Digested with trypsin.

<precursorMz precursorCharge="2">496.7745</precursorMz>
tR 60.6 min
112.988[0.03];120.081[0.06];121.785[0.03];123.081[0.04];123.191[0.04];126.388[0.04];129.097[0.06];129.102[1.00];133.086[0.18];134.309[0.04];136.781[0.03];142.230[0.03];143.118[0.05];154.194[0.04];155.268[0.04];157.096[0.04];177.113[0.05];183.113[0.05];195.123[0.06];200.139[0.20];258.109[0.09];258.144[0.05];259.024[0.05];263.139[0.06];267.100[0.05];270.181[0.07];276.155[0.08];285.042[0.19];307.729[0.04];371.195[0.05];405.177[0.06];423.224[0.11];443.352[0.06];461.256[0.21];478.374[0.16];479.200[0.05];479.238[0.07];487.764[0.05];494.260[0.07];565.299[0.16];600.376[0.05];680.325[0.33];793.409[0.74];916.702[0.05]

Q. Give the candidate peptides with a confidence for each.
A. AKLDAAFEK
How sure: high

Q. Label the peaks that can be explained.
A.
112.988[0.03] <?>;120.081[0.06] <immonium F>;121.785[0.03] <?>;123.081[0.04] <?>;123.191[0.04] <?>;126.388[0.04] <?>;129.097[0.06] <?>;129.102[1.00] <y1-H2O>;133.086[0.18] <?>;134.309[0.04] <?>;136.781[0.03] <?>;142.230[0.03] <?>;143.118[0.05] <?>;154.194[0.04] <?>;155.268[0.04] <?>;157.096[0.04] <?>;177.113[0.05] <?>;183.113[0.05] <b2-NH3>;195.123[0.06] <?>;200.139[0.20] <b2>;258.109[0.09] <DAA internal>;258.144[0.05] <y2-H2O>;259.024[0.05] <?>;263.139[0.06] <?>;267.100[0.05] <?>;270.181[0.07] <?>;276.155[0.08] <y2>;285.042[0.19] <?>;307.729[0.04] <?>;371.195[0.05] <LDAA internal>;405.177[0.06] <DAAF internal>;423.224[0.11] <y3>;443.352[0.06] <?>;461.256[0.21] <y8^2>;478.374[0.16] <?>;479.200[0.05] <?>;479.238[0.07] <?>;487.764[0.05] <p-H2O^2>;494.260[0.07] <y4>;565.299[0.16] <y5>;600.376[0.05] <?>;680.325[0.33] <y6>;793.409[0.74] <y7>;916.702[0.05] <?>